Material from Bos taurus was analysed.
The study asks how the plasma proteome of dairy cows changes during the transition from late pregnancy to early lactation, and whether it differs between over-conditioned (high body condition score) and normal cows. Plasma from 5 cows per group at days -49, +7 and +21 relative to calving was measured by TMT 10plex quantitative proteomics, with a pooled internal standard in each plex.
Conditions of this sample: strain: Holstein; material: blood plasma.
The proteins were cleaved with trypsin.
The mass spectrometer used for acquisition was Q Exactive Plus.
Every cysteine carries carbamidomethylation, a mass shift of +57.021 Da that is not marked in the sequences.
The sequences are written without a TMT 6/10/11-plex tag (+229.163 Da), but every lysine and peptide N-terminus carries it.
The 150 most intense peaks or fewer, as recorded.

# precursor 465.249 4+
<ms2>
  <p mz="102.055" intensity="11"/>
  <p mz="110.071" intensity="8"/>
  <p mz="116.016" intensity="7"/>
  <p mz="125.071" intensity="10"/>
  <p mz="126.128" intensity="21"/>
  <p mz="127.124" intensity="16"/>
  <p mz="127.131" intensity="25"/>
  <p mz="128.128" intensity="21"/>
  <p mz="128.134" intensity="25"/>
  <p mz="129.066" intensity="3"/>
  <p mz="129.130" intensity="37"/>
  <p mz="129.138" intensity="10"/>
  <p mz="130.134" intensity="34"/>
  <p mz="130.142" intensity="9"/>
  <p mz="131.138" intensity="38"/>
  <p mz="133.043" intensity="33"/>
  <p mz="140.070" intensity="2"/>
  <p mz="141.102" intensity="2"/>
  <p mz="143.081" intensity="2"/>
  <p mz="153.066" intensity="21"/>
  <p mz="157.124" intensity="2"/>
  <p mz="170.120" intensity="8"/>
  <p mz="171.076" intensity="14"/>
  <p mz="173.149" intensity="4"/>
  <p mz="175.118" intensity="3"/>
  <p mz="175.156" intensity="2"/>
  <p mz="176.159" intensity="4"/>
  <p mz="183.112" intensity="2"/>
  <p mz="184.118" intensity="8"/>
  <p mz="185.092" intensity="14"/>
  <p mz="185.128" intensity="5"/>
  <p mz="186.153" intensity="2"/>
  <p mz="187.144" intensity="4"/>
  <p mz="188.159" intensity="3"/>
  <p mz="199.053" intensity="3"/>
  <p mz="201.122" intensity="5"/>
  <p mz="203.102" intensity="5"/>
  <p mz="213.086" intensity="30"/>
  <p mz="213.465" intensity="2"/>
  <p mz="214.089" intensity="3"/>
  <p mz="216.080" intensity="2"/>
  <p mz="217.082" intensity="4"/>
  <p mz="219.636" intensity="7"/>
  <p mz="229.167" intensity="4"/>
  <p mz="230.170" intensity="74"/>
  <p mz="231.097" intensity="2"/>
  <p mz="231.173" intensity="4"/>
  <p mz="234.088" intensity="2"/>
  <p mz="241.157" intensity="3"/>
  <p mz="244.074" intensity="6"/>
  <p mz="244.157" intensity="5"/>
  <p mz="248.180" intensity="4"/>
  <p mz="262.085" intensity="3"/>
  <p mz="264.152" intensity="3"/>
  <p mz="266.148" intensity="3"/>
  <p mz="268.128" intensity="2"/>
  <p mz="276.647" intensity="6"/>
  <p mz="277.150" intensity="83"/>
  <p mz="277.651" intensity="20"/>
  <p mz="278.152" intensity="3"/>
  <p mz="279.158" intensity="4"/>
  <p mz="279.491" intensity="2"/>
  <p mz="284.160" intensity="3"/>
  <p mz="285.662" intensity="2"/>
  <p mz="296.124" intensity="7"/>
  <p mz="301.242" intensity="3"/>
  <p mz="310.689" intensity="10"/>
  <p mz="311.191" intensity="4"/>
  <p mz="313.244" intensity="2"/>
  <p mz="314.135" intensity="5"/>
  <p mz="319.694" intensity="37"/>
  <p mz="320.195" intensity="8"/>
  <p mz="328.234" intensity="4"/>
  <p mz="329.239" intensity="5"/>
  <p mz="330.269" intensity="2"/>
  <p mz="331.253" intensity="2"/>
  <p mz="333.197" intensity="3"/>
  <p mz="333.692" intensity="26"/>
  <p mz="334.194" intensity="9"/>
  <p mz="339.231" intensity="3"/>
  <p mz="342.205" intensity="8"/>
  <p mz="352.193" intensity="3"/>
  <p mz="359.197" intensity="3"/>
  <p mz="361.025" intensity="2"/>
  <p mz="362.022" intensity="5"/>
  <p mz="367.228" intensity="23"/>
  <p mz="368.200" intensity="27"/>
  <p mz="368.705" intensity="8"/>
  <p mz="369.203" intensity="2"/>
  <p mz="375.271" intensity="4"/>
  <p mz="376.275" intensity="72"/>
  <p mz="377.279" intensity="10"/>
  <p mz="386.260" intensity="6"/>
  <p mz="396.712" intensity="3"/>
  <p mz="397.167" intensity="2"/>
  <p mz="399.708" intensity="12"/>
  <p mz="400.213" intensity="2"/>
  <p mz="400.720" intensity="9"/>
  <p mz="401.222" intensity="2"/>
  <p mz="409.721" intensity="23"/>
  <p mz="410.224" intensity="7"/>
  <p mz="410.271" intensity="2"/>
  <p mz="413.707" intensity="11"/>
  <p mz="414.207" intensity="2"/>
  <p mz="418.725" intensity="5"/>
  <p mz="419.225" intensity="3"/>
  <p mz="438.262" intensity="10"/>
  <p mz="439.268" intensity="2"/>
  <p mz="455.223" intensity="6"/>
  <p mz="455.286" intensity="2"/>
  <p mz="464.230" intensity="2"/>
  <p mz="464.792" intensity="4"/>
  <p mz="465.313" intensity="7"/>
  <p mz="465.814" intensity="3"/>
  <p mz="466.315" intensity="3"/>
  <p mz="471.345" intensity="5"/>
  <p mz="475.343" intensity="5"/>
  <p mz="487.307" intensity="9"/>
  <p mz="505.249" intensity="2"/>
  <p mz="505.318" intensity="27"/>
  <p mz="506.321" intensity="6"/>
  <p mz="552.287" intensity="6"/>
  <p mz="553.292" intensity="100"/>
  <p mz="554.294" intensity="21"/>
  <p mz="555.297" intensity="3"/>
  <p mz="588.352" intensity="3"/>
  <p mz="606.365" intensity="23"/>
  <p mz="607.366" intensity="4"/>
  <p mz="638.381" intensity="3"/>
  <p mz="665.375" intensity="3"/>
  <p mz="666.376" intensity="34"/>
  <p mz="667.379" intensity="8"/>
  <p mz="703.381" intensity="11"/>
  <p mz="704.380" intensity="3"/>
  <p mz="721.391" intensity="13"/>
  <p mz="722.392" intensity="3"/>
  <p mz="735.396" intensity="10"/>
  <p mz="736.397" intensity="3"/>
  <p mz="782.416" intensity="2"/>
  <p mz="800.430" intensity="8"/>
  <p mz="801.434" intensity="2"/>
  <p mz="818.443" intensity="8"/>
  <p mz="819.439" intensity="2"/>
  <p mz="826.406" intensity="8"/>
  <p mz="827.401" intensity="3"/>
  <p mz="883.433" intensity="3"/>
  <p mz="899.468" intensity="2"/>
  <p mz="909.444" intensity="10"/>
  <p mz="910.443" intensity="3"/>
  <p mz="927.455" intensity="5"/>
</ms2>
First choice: HADICTLPDTEK
Confidence: high
Also possible: n/a
Mods: only the fixed ones
Molecular formula: C74[13C]8H134N18[15N]2O26S
Calculated mass: 1856.9708 Da
Matched intensity: 74%
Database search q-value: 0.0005
Protein match: Albumin (ALB, P02769)
Residues: 533-544
Peptide ends: one end was not made by the enzyme
Stretches of unproven order: none
Fragment matches:
m/z 102.055: imm(E)
m/z 110.071: imm(H)
m/z 126.128: reporter
m/z 127.124: reporter
m/z 127.131: reporter
m/z 128.128: reporter
m/z 128.134: reporter
m/z 129.130: reporter
m/z 129.138: reporter
m/z 130.134: reporter
m/z 130.142: reporter
m/z 131.138: reporter
m/z 133.043: imm(C(cam))
m/z 184.118: b_1^2
m/z 185.092: int PD-CO
m/z 203.102: int TE-CO
m/z 213.086: int PD
m/z 214.089: int PD+i
m/z 217.082: int DT
m/z 219.636: b_2^2
m/z 230.170: cleaved tag
m/z 231.097: int TE
m/z 231.173: cleaved tag+i
m/z 234.088: int CT-CO
m/z 244.074: int CT-H2O
m/z 244.157: y_2-H2O^2
m/z 262.085: int CT
m/z 277.150: b_3^2
m/z 277.651: b_3^2+i
m/z 278.152: b_3^2+2i
m/z 296.124: int PDT-H2O
m/z 314.135: int PDT
m/z 333.692: b_4^2
m/z 334.194: b_4^2+i
m/z 339.231: a_1
m/z 352.193: y_4-H2O^2
m/z 367.228: b_1
m/z 376.275: y_1
m/z 377.279: y_1+i
m/z 400.720: y_5-H2O^2
m/z 401.222: y_5-H2O^2+i
m/z 409.721: y_5^2
m/z 410.224: y_5^2+i
m/z 410.271: a_2
m/z 413.707: b_5^2
m/z 414.207: b_5^2+i
m/z 438.262: b_2
m/z 439.268: b_2+i
m/z 455.223: b_6-H2O^2
m/z 487.307: y_2-H2O
m/z 505.318: y_2
m/z 506.321: y_2+i
m/z 553.292: b_3
m/z 554.294: b_3+i
m/z 555.297: b_3+2i
m/z 588.352: y_3-H2O
m/z 606.365: y_3
m/z 607.366: y_3+i
m/z 638.381: a_4
m/z 666.376: b_4
m/z 667.379: b_4+i
m/z 703.381: y_4-H2O
m/z 704.380: y_4-H2O+i
m/z 721.391: y_4
m/z 722.392: y_4+i
m/z 800.430: y_5-H2O
m/z 801.434: y_5-H2O+i
m/z 818.443: y_5
m/z 819.439: y_5+i
m/z 826.406: b_5
m/z 909.444: b_6-H2O
m/z 910.443: b_6-H2O+i
m/z 927.455: b_6